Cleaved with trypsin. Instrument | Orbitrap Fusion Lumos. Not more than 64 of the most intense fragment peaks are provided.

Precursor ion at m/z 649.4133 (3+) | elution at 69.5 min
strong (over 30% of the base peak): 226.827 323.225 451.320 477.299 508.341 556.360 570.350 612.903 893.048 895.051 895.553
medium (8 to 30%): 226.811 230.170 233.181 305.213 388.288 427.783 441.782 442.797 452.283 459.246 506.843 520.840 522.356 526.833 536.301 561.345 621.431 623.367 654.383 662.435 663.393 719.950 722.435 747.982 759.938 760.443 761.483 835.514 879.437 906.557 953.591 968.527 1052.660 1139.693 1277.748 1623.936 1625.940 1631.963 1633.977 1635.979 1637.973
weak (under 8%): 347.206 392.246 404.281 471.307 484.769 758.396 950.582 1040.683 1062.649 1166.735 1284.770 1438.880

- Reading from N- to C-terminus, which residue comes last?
  Lysine (K).

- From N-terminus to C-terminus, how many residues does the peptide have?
  10 amino acid residues.

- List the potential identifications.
  [TMTpro]-FK[TMTpro]GVALVDGK[TMTpro]
P(correct): 0.99

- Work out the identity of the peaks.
  - 508.341: y2
- 451.320: y1
- 556.360: b5^2+
- 612.903: b6^2+
- 520.840: b4^2+
- 305.213: tag ion
- 623.367: y3
- 719.950: b8^2+
- 722.435: y4
- 835.514: y5
- 906.557: y6
- 662.435: b7^2+
- 452.283: b1
- 747.982: y9^2+
- 442.797: b2^2+
- 471.307: b3^2+
- 1062.649: y8
- 1438.880: b8
- 1040.683: b4

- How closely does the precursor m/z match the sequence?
  Error -0.1 ppm vs. calculated m/z 649.4133.

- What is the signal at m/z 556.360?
  m/z 556.360 is b5^2+: the first 5 residues (FKGVA), charge 2+.